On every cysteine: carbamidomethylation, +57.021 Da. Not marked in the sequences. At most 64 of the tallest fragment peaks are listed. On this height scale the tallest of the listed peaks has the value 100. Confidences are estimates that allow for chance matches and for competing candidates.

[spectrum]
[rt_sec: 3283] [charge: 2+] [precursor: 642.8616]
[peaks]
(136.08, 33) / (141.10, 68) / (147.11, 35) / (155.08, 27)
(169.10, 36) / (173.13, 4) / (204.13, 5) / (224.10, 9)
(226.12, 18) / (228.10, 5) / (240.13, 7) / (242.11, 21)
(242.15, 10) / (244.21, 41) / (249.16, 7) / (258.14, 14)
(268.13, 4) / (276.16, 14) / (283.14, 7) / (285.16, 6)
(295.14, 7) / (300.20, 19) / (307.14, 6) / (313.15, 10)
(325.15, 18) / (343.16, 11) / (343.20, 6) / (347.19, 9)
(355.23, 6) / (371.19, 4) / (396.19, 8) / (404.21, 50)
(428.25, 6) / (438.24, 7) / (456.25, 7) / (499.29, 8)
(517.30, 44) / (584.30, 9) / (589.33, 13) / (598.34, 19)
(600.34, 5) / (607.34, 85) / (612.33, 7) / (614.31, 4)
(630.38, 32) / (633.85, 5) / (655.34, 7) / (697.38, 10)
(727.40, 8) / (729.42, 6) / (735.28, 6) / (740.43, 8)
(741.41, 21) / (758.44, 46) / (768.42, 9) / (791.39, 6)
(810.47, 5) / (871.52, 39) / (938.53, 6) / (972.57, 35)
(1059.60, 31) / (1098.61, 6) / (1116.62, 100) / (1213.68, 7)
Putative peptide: APGSTIQILGAEK (99%)
Elemental formula: C56H97N15O19
Mass error: +0.1 ppm
Order not fixed by the main ion series: none
Annotated peaks: {"147.11": "y1", "276.16": "y2", "347.19": "y3", "404.21": "y4", "517.30": "y5", "630.38": "y6", "758.44": "y7", "871.52": "y8", "972.57": "y9", "1059.60": "y10", "1116.62": "y11", "1213.68": "y12", "607.34": "y12++", "169.10": "b2", "226.12": "b3", "313.15": "b4", "655.34": "b7", "768.42": "b8", "938.53": "b10", "258.14": "y2-H2O", "499.29": "y5-H2O", "740.43": "y7-H2O", "741.41": "y7-NH3", "1098.61": "y11-H2O", "598.34": "y12-H2O++", "295.14": "b4-H2O", "396.19": "b5-H2O", "141.10": "a2", "285.16": "a4", "633.85": "parent-H2O++", "155.08": "int. PG", "224.10": "int. PGS-H2O", "242.11": "int. PGS", "242.15": "int. IQ", "343.16": "int. PGST", "343.20": "int. TIQ", "355.23": "int. IQI", "371.19": "int. LGAE", "456.25": "int. PGSTI", "584.30": "int. PGSTIQ"}

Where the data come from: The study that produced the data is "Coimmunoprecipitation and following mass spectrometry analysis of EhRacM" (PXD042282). Material from Entamoeba histolytica HM-1:IMSS was analysed. Sample details: strain: HM-1:IMSS; material: trophozoites; genotype: empty vector (pEhEx-HA mock); treatment: DSP crosslinking; medium: BIS medium; extract: anti-HA co-immunoprecipitation eluate. Protein cleavage by trypsin. The spectra were recorded on Orbitrap Fusion Lumos.